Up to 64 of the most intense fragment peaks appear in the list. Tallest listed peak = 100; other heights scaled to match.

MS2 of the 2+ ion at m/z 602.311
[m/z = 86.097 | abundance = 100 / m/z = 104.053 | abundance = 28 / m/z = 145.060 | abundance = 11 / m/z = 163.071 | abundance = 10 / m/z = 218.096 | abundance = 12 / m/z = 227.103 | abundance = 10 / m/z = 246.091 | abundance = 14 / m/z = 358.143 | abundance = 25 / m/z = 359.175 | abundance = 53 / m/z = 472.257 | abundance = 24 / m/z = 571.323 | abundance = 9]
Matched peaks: 86.10 -> imm(L/I), 359.18 -> b3+, 104.05 -> imm(M), 358.14 -> internal-PEM, 472.26 -> b4+, 246.09 -> b2+, 218.10 -> a2+, 145.06 -> y2-H2O+, 163.07 -> y2+, 227.10 -> internal-PE, 571.32 -> b5+
Sequence: NMIIVPEMIGS
Assignment confidence: 99%
Other possibilities: none close
Elemental formula: C52H90N12O16S2; Theoretical neutral mass: 1202.6039 Da; Backbone bonds with an ion: 5 of 10; Observed mass: 1202.607 Da; Cleavage: one end was not made by the enzyme; Order not fixed by the main ion series: N1-M2, P6-I9, G10-S11

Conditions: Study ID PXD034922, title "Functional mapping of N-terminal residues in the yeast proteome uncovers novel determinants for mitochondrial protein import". organism=Saccharomyces cerevisiae. Sample conditions: strain: BY4741; material: cells; genotype: ARD1-protein A tagged; treatment: bait Ard1p (NatA); extract: IgG affinity purification of translating ribosomes (sel-TRAP). The digestion used trypsin. Tandem mass spectra were obtained on Q Exactive by means of HCD fragmentation.